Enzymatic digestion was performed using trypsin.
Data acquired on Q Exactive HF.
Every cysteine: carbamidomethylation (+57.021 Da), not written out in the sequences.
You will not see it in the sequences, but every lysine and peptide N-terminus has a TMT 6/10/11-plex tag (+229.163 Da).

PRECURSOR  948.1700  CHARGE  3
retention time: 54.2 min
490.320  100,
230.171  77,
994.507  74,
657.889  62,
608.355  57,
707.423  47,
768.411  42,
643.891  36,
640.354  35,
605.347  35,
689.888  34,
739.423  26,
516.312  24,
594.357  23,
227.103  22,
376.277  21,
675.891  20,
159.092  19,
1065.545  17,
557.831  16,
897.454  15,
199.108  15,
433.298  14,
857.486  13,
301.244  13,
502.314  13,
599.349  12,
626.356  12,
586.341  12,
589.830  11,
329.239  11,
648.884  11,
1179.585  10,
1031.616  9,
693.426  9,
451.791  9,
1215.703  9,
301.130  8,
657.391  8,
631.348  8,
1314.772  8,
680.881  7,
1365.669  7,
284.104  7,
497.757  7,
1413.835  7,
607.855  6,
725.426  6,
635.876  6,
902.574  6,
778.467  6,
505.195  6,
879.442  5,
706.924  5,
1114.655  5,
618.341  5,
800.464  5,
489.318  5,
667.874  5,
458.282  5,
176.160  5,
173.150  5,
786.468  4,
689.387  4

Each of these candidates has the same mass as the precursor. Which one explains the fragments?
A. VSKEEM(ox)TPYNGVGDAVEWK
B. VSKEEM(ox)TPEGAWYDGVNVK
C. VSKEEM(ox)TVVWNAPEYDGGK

C, namely VSKEEM(ox)TVVWNAPEYDGGK.

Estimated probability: 99%
Ions assigned: y3 = 490.320, intact tag = 230.171, y7 = 994.507, y5 = 768.411, b7(2+) = 640.354, y4 = 605.347, b8(2+) = 689.888, b9(2+) = 739.423, b5(2+) = 516.312, internal PE = 227.103, y1 = 376.277, imm. W = 159.092, y8 = 1065.545, y6 = 897.454, internal PE-CO = 199.108, y2 = 433.298, a1 = 301.244, b6(2+) = 589.830, b1 = 329.239, y9 = 1179.585, b5 = 1031.616, b4(2+) = 451.791, b7-CH4SO = 1215.703, internal WN = 301.130, b7-H2O(2+) = 631.348, b8-CH4SO = 1314.772, b8-H2O(2+) = 680.881, y10 = 1365.669, y7(2+) = 497.757, b9-CH4SO = 1413.835, b4 = 902.574, internal PEYD = 505.195, y6-H2O = 879.442, b6-CH4SO = 1114.655